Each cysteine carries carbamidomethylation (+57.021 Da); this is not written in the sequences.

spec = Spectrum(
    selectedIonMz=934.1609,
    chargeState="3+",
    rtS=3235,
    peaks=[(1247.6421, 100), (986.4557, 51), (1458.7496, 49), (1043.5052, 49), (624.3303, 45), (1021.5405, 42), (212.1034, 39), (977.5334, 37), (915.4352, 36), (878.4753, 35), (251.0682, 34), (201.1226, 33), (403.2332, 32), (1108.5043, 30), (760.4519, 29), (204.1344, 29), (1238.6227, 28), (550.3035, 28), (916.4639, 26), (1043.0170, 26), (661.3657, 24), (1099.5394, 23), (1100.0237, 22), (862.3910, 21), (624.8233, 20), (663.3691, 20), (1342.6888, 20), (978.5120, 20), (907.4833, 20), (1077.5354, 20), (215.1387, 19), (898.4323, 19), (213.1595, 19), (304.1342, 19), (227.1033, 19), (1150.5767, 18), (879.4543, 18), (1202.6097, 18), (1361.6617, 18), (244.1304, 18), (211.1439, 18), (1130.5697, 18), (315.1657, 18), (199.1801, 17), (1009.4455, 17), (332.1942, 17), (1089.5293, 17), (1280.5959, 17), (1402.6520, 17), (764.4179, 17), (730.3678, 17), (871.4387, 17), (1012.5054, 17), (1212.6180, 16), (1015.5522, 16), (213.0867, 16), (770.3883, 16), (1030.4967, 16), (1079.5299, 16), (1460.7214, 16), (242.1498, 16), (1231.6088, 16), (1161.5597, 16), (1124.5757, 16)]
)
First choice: LVGFGVSLLQNVDPNPENFVCAGIIK [90%]
Formula: C127H202N32O37S | Calculated monoisotopic mass: 2799.4629 Da | Bond coverage: 8 of 25 | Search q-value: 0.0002 | Stretches of unproven order: L1-V2, G3-D13, N18-F19, C21-K26
Fragment annotation:
b2 213.1595
AGI internal 242.1498
GVS internal 244.1304
y11++ 624.3303
y6 661.3657
y7 760.4519
y9 1021.5405
y10 1150.5767
y11 1247.6421
y12 1361.6617
y13 1458.7496

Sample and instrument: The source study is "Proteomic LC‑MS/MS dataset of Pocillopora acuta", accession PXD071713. Source organism: Pocillopora acuta. Sample conditions: material: whole larvae (pool of 10); time: planula larva. Digestion protease: trypsin. The peptide ions were fragmented by HCD; the mass spectrometer was Q Exactive HF.